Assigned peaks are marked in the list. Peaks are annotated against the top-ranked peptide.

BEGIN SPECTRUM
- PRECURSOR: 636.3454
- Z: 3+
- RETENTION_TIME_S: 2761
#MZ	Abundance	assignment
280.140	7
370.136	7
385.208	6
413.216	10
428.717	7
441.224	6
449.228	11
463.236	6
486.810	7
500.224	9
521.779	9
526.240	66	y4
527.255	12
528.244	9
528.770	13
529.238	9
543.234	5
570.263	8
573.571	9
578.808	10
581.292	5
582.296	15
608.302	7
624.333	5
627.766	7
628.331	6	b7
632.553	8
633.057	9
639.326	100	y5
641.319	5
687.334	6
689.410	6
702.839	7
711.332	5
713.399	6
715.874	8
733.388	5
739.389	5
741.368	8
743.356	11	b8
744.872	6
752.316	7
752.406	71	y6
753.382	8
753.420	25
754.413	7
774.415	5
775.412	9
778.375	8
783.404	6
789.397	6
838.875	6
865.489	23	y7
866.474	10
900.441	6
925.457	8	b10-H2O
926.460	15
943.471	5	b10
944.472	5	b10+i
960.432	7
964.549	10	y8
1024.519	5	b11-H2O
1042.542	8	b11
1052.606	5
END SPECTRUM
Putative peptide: ISGVSPSDISVLLIYMGR
Posterior probability: 0.90
Mods: none
Calculated mass: 1906.0234 Da
Precursor neutral mass: 1906.014 Da
Stretches of unproven order: I1-S7, I9-S10, Y15-R18

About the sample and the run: The sample derives from Flavobacterium sp. F52. Recorded for this sample: strain: DSM2064 (UW101); material: whole cells; medium: minimal A medium with xyloglucan. Enzyme used for proteolysis: trypsin. The measurements were made on Orbitrap Fusion.